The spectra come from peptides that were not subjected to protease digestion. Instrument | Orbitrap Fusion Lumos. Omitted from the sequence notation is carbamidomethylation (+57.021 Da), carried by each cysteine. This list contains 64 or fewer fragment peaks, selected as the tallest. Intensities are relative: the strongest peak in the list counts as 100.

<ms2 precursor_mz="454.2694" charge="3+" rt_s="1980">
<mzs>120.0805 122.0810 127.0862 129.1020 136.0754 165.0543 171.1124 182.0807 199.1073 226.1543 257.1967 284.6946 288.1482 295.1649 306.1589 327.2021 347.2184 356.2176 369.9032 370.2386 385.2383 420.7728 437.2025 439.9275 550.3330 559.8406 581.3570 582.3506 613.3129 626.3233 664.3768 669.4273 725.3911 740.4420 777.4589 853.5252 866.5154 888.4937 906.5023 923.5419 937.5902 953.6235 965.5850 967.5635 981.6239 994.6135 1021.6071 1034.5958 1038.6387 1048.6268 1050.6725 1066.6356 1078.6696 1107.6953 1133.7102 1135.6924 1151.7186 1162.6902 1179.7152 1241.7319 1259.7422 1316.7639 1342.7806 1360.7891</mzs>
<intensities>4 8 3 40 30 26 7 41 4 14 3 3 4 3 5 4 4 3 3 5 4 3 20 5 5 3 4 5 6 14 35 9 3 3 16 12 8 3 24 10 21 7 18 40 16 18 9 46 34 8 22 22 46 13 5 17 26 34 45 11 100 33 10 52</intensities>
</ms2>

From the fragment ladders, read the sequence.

Neutral mass 1359.786 Da (precursor m/z 454.2694, 3+).

Stepping through the y ions from the C-terminus, beginning from water plus a proton (19.018):
y1 182.0807: +163.0629 = Y
y2 295.1649: +113.0842 = L/I
y4 550.3330: +255.1681 = a gap that fits R + V (order open)
y5 664.3768: +114.0438 = N
y6 777.4589: +113.0821 = L/I
y7 906.5023: +129.0434 = E
y8 1034.5958: +128.0935 = K
y9 1162.6902: +128.0944 = K
y10 1259.7422: +97.0520 = P
The gap from the last y ion to the whole peptide (MH+) is 101.05, which corresponds to T

b series, N-terminal residue first, counted from a proton (1.007):
b2 199.1073: +198.1000 = a gap that fits P + T (order open)
b3 327.2021: +128.0948 = K
b(n) 967.5635: +640.3614 = a gap of unknown composition
b(n) 1066.6356: +99.0721 = V
b(n) 1179.7152: +113.0796 = L/I
Going from the last b ion to the whole peptide (MH+ minus water): 163.07 = Y

b 967.5635 plus y 550.3330 differs from the neutral mass plus two protons by 156.10 = R

Peptide: TPKKEINRVLY | calculated mass: 1359.787 Da. These steps cannot tell L from I.

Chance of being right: 99%
Interpreted peaks:
136.0754	immonium Y
171.1124	a2
182.0807	y1
199.1073	b2
226.1543	int(PK)
257.1967	int(KK)
295.1649	y2
327.2021	b3
550.3330	y4
581.3570	b10-18^2
664.3768	y5
777.4589	y6
888.4937	y7-18
906.5023	y7
967.5635	b8
1034.5958	y8
1038.6387	a9
1048.6268	b9-18
1066.6356	b9
1151.7186	a10
1162.6902	y9
1179.7152	b10
1241.7319	y10-18
1259.7422	y10
1360.7891	prec